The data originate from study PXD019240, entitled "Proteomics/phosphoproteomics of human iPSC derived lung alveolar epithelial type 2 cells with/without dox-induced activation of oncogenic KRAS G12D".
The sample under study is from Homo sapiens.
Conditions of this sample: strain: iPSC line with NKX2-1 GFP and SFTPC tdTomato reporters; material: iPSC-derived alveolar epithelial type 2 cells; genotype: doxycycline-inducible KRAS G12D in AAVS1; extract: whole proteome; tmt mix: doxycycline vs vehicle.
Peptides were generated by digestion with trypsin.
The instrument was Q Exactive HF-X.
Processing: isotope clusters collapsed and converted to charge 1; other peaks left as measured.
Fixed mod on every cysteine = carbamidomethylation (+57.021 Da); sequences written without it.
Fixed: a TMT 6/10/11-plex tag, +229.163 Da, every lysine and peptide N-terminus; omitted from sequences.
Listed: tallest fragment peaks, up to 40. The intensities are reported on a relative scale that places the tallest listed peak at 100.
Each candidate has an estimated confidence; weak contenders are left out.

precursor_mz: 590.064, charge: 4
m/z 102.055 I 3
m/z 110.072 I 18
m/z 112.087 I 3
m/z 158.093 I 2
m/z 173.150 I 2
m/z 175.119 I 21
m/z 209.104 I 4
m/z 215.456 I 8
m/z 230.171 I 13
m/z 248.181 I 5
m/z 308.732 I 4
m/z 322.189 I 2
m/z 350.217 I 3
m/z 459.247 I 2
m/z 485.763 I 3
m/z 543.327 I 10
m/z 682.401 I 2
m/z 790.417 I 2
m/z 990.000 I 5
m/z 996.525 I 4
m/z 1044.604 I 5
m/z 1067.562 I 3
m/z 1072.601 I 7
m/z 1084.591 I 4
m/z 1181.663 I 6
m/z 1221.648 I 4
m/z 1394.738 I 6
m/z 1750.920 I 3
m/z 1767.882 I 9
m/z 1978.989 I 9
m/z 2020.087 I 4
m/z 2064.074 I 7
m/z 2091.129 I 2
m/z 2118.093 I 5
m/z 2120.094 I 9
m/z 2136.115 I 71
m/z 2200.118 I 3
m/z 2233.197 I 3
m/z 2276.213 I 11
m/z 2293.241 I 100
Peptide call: M[+15.9949]KNCQHANAERPTVAR (confidence 90%)
Modifications: oxidation on M1 | Molecular formula: C91[13C]8H167N31[15N]2O29S2 | Theoretical neutral mass: 2356.2258 Da | Explained intensity: 27% | Bonds covered: 5 of 15 | From protein: U3 small nucleolar RNA-associated protein 18 homolog (UTP18, Q9Y5J1) | Precursor neutral mass: 2356.227 Da
Ions assigned:
m/z 102.055 I 3 = immonium E
m/z 110.072 I 18 = immonium H
m/z 112.087 I 3 = immonium R-NH3
m/z 158.093 I 2 = y1-NH3
m/z 173.150 I 2 = none
m/z 175.119 I 21 = y1
m/z 209.104 I 4 = none
m/z 215.456 I 8 = none
m/z 230.171 I 13 = cleaved tag
m/z 248.181 I 5 = none
m/z 308.732 I 4 = none
m/z 322.189 I 2 = none
m/z 350.217 I 3 = y6++
m/z 459.247 I 2 = none
m/z 485.763 I 3 = none
m/z 543.327 I 10 = y5
m/z 682.401 I 2 = y6-NH3
m/z 790.417 I 2 = none
m/z 990.000 I 5 = none
m/z 996.525 I 4 = y9-NH3
m/z 1044.604 I 5 = none
m/z 1067.562 I 3 = y10-NH3
m/z 1072.601 I 7 = b5-CH4SO
m/z 1084.591 I 4 = y10
m/z 1181.663 I 6 = none
m/z 1221.648 I 4 = y11
m/z 1394.738 I 6 = b8-CH4SO
m/z 1750.920 I 3 = b11-CH4SO
m/z 1767.882 I 9 = none
m/z 1978.989 I 9 = none
m/z 2020.087 I 4 = none
m/z 2064.074 I 7 = none
m/z 2091.129 I 2 = none
m/z 2118.093 I 5 = none
m/z 2120.094 I 9 = none
m/z 2136.115 I 71 = none
m/z 2200.118 I 3 = none
m/z 2233.197 I 3 = none
m/z 2276.213 I 11 = none
m/z 2293.241 I 100 = none